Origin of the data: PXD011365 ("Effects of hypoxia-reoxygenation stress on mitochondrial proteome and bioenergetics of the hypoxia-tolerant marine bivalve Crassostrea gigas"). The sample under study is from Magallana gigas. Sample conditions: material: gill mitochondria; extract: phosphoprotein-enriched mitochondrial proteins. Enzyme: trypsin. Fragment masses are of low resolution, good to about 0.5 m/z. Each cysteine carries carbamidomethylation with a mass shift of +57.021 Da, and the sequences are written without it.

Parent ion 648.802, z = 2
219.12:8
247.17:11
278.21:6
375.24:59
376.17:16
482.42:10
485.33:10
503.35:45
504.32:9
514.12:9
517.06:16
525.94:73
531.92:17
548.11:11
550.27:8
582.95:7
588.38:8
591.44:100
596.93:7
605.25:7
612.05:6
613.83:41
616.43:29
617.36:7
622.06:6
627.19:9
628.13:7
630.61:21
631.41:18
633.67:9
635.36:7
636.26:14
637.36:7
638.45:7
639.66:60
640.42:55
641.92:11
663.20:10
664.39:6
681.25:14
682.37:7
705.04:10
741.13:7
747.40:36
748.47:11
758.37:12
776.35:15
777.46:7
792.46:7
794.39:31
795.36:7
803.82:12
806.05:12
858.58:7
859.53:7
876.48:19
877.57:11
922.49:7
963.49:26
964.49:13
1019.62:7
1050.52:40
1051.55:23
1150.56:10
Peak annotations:
* 591.44 = y10++
* 525.94 = y9++
* 639.66 = parent-H2O++
* 375.24 = y3
* 503.35 = y4
* 1050.52 = y9
* 747.40 = y6
* 794.39 = b7
* 616.43 = y5
* 963.49 = y8
* 1051.55 = y9 isotope
* 876.48 = y7
* 376.17 = y3 isotope
* 776.35 = b7-H2O
* 681.25 = b6
* 964.49 = y8 isotope
* 748.47 = y6 isotope
* 877.57 = y7 isotope
* 247.17 = b2
* 482.42 = y8++
* 485.33 = y4-H2O
* 1150.56 = b10
* 663.20 = b6-H2O
* 504.32 = y4 isotope
* 550.27 = b5
* 219.12 = a2
* 795.36 = b7 isotope
* 858.58 = y7-H2O
* 617.36 = y5 isotope
* 922.49 = b8
* 1019.62 = b9
* 682.37 = b6 isotope
* 777.46 = b7-H2O isotope
* 278.21 = y2
Sequence: DMSSEMLKPMK
Reliability: 99%
Modifications: none; Theoretical neutral mass: 1295.5924 Da; Cleavages seen: 10 of 10; Source protein: Mitochondria-eating protein C-terminal domain-containing protein (A0A8W8KSA7); Location: 470-480; Measured neutral mass: 1295.589 Da; Order not shown by the fragments: none